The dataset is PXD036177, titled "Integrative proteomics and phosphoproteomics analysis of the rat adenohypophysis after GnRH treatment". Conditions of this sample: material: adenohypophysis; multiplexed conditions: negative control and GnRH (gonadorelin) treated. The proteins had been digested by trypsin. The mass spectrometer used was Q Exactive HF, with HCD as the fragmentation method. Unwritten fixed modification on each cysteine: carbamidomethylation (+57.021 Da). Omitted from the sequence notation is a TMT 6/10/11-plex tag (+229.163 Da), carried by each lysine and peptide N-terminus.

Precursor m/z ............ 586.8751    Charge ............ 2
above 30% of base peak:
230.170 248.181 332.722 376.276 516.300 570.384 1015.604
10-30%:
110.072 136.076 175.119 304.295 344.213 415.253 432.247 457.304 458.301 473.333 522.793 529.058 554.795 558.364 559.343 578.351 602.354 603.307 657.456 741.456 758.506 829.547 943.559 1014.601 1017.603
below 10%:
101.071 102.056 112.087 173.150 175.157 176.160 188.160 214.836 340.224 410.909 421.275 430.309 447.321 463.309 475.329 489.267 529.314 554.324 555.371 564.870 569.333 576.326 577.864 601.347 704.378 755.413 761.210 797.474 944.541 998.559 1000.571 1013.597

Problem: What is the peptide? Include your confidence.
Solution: NATAPLK
Assignment confidence: 85%
Other candidates: none of these 15%

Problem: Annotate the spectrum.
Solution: {"whole tag": 230.17, "b1+": 344.21, "y1+": 376.28, "b2+": 415.25, "b3+": 516.30, "b4-H2O+": 569.33, "prec-H2O++": 577.86, "prec-NH3++": 578.35, "y4+": 657.46, "y5+": 758.51, "b6+": 797.47, "y6+": 829.55}

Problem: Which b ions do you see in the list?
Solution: b1, b2, b3 and b6.

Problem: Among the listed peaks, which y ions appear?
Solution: y1, y4, y5 and y6.

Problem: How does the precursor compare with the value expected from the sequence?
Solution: Computed m/z 586.8738, giving +2.2 ppm error.